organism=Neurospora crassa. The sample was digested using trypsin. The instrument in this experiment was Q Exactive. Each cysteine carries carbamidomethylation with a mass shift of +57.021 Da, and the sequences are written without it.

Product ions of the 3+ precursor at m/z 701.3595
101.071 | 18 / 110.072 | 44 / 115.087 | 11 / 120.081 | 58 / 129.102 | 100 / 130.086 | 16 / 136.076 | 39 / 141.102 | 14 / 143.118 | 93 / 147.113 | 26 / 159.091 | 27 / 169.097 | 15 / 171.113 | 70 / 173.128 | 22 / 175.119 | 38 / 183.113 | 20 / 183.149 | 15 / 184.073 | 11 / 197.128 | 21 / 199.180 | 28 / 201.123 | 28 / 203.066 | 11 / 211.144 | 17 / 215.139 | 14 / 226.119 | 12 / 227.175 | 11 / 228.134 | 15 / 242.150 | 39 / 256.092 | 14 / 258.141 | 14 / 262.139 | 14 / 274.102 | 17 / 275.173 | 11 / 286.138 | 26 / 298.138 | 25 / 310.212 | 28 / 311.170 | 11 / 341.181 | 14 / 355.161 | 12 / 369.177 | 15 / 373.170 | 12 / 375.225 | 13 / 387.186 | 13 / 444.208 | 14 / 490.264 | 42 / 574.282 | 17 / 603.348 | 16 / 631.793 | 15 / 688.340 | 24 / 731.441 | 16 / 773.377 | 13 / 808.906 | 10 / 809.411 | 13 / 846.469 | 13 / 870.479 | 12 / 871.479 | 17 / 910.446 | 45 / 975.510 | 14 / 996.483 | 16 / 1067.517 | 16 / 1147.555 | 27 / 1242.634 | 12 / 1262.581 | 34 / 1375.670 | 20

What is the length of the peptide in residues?
20 amino acid residues.

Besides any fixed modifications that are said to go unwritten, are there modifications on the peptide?
None to report.

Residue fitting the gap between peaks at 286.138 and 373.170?
Observed difference: 87.032. Matching residue: serine (S). Residue mass: 87.032.

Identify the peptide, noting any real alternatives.
VADSLAGILDGDEDKISQQK, almost certain

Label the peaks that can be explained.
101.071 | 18 [imm(Q)] / 110.072 | 44 [?] / 115.087 | 11 [?] / 120.081 | 58 [?] / 129.102 | 100 [y1-H2O] / 130.086 | 16 [y1-NH3] / 136.076 | 39 [?] / 141.102 | 14 [?] / 143.118 | 93 [a2] / 147.113 | 26 [y1] / 159.091 | 27 [?] / 169.097 | 15 [?] / 171.113 | 70 [b2] / 173.128 | 22 [?] / 175.119 | 38 [?] / 183.113 | 20 [?] / 183.149 | 15 [?] / 184.073 | 11 [?] / 197.128 | 21 [?] / 199.180 | 28 [?] / 201.123 | 28 [?] / 203.066 | 11 [?] / 211.144 | 17 [?] / 215.139 | 14 [?] / 226.119 | 12 [?] / 227.175 | 11 [?] / 228.134 | 15 [?] / 242.150 | 39 [int LAG] / 256.092 | 14 [int ADS-H2O] / 258.141 | 14 [a3] / 262.139 | 14 [?] / 274.102 | 17 [int ADS] / 275.173 | 11 [y2] / 286.138 | 26 [b3] / 298.138 | 25 [?] / 310.212 | 28 [?] / 311.170 | 11 [?] / 341.181 | 14 [?] / 355.161 | 12 [b4-H2O] / 369.177 | 15 [?] / 373.170 | 12 [b4] / 375.225 | 13 [?] / 387.186 | 13 [int ADSL] / 444.208 | 14 [?] / 490.264 | 42 [y4] / 574.282 | 17 [y10++] / 603.348 | 16 [y5] / 631.793 | 15 [y11++] / 688.340 | 24 [y12++] / 731.441 | 16 [y6] / 773.377 | 13 [y14++] / 808.906 | 10 [y15++] / 809.411 | 13 [y15++ M+1] / 846.469 | 13 [y7] / 870.479 | 12 [?] / 871.479 | 17 [?] / 910.446 | 45 [?] / 975.510 | 14 [y8] / 996.483 | 16 [?] / 1067.517 | 16 [?] / 1147.555 | 27 [y10] / 1242.634 | 12 [?] / 1262.581 | 34 [y11] / 1375.670 | 20 [y12]

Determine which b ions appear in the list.
b2, b3 and b4.

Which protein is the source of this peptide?
V-type proton ATPase subunit C (vma-5, Q7S202), residues 73 to 92.